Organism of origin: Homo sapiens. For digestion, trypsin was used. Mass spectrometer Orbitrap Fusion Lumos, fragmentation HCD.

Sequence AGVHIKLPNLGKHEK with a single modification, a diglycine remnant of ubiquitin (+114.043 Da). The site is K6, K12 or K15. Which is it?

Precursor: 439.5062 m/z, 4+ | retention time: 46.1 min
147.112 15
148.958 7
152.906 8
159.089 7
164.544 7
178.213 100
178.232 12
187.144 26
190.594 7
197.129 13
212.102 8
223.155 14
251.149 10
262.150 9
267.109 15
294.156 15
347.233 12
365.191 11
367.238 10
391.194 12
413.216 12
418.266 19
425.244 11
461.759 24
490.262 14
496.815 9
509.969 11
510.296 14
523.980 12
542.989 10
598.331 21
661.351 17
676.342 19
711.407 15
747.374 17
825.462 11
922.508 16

The modification is located at K6, i.e. AGVHIK[+114.0429]LPNLGKHEK. Looking at y8++ at 461.759, y5 at 598.331 and y8 at 922.508, the match is with K6, not with K12. Ion evidence (y8++ at 461.759, y5 at 598.331 and y8 at 922.508) fits K6, not K15.

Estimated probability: 99%
Ion assignments:
ion	m/z
y1	147.112
y4-H2O++	262.150
GVH internal	294.156
b4	365.191
y3	413.216
y8++	461.759
y12+++	509.969
y13+++	542.989
y5	598.331
y6	711.407
y7	825.462
y8	922.508